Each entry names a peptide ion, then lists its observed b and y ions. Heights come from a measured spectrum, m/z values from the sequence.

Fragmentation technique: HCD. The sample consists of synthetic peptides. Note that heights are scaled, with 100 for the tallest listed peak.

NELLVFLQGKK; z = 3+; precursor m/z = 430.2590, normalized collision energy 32
147.113 22 y(1)
230.648 1 y(4)++
244.093 31 b(2)
275.208 8 y(2)
287.190 6 y(5)++
332.229 35 y(3)
357.177 25 b(3)
360.724 32 y(6)++
410.258 32 y(7)++
460.288 42 y(4)
466.800 25 y(8)++
470.261 11 b(4)
523.342 6 y(9)++
569.329 3 b(5)
571.832 2 b(10)++
573.372 55 y(5)
720.440 100 y(6)
819.509 41 y(7)
829.482 3 b(7)
932.593 8 y(8)

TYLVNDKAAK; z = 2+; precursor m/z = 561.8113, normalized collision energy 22
147.113 11 y(1)
218.150 5 y(2)
265.118 84 b(2)
289.187 5 y(3)
373.214 2 y(7)++
378.202 37 b(3)
417.282 14 y(4)
429.756 80 y(8)++
477.271 11 b(4)
511.287 19 y(9)++
532.309 5 y(5)
591.314 1 b(5)
646.352 43 y(6)
706.341 8 b(6)
745.420 64 y(7)
858.504 100 y(8)
905.473 5 b(8)
976.510 14 b(9)
1021.568 2 y(9)

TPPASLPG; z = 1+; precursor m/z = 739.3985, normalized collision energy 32
173.092 22 y(2)
199.108 54 b(2)
286.176 12 y(3)
296.160 16 b(3)
367.198 35 b(4)
454.230 29 b(5)
541.298 6 y(6)
567.314 100 b(6)
638.351 38 y(7)

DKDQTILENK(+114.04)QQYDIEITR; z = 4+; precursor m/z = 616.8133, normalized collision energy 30
175.119 19 y(1)
244.129 5 b(2)
276.167 23 y(2)
294.635 5 b(5)++
316.192 6 y(5)++
351.177 3 b(6)++
359.156 5 b(3)
389.251 52 y(3)
455.237 2 y(7)++
472.240 3 b(8)++
487.215 10 b(4)
518.293 100 y(4)
588.262 46 b(5)
631.377 55 y(5)
650.331 6 b(10)++
701.346 50 b(6)
704.365 13 y(10)++
714.360 6 b(11)++
730.362 3 b(17)+++
746.404 71 y(6)
761.386 19 y(11)++
778.389 14 b(12)++
814.430 16 b(7)
825.908 6 y(12)++
882.450 17 y(13)++
909.468 34 y(7)
917.434 15 b(14)++
943.473 8 b(8)
1037.526 19 y(8)
1057.516 4 b(9)
1165.585 12 y(9)

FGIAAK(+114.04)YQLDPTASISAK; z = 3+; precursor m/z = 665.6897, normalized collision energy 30
147.113 4 y(1)
205.097 19 b(2)
218.150 2 y(2)
305.182 12 y(3)
318.181 20 b(3)
387.721 41 y(8)++
389.218 6 b(4)
418.266 4 y(4)
445.235 2 y(9)++
460.255 4 b(5)
505.298 9 y(5)
576.335 14 y(6)
647.338 6 y(12)++
677.383 16 y(7)
702.393 11 b(6)
768.407 7 y(13)++
774.436 100 y(8)
789.402 6 b(14)++
803.925 6 y(14)++
839.444 5 y(15)++
865.457 5 b(7)
889.463 36 y(9)
924.497 4 y(17)++
924.978 3 b(17)++
993.515 8 b(8)
1002.547 22 y(10)
1130.605 9 y(11)
1221.626 3 b(10)
1293.668 10 y(12)

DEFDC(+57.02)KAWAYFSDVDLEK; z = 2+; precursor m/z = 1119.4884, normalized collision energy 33
147.113 34 y(1)
245.077 79 b(2)
276.155 34 y(2)
389.239 52 y(3)
392.145 26 b(3)
504.266 68 y(4)
507.172 39 b(4)
562.229 2 b(9)++
603.335 59 y(5)
643.761 3 b(10)++
667.203 28 b(5)
717.295 3 b(11)++
718.362 23 y(6)
786.391 11 y(13)++
795.298 23 b(6)
805.394 54 y(7)
866.335 100 b(7)
923.919 8 y(15)++
952.462 60 y(8)
997.454 14 y(16)++
1052.414 28 b(8)
1061.975 7 y(17)++
1115.526 78 y(9)
1123.451 32 b(9)
1186.563 80 y(10)
1286.515 16 b(10)
1372.642 74 y(11)
1433.583 6 b(11)
1443.679 55 y(12)
1571.774 7 y(13)

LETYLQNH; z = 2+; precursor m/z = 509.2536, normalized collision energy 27
156.077 7 y(1)
243.134 62 b(2)
270.120 13 y(2)
337.666 3 y(5)++
344.182 10 b(3)
388.190 6 y(6)++
398.178 13 y(3)
507.245 2 b(4)
511.262 41 y(4)
674.326 29 y(5)
775.373 100 y(6)
904.416 16 y(7)

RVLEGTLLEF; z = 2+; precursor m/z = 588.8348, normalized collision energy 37
166.086 58 y(1)
256.177 1 b(2)
295.129 3 y(2)
328.690 2 b(6)++
369.261 4 b(3)
498.303 12 b(4)
555.325 6 b(5)
656.373 49 b(6)
769.457 100 b(7)
882.541 40 b(8)
1011.583 19 b(9)